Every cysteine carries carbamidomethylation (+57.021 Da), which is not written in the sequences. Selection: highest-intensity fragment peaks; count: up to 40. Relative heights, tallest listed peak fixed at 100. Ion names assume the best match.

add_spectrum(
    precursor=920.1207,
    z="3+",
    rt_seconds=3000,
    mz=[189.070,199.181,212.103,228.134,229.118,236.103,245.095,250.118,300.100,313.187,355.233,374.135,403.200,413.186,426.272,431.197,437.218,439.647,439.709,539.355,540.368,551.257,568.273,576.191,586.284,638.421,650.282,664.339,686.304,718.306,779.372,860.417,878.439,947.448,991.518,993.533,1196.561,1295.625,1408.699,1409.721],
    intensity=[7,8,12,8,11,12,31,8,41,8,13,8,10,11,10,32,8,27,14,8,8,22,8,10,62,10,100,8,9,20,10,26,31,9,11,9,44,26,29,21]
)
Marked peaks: 199.181 is a2, 313.187 is internal LQA, 355.233 is b3, 374.135 is internal PM[+15.9949]E, 426.272 is b4, 539.355 is b5, 586.284 is y6-CH4SO, 638.421 is b6, 650.282 is y6, 686.304 is y13-CH4SO++, 718.306 is y13++, 860.417 is y8, 947.448 is y9, 993.533 is b9-NH3
Ranked matches: {"LLQALVEENIISPM[+15.9949]EDSPIPDM[+15.9949]SGK": 0.90}
Chemical formula: C118H196N28O43S2 | Mass error: -1.8 ppm | Explained intensity: 40% | Bond coverage: 8 of 24 | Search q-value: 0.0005 | Taxon: Homo sapiens | Neutral mass: 2757.340 Da | Residues the ladder does not order: L1-Q3, E7-S12, P13-D16, P18-I19, P20-K25

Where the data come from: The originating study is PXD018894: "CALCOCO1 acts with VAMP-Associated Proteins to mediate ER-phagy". Origin (species): Homo sapiens. Conditions of this sample: strain: Flp-In T-REx HEK293; material: cell lysate; genotype: stable expression of EGFP-CALCOCO1; treatment: bait: EGFP-CALCOCO1; extract: GFP immunoprecipitate. For digestion, trypsin was used. Acquired on Q Exactive with HCD.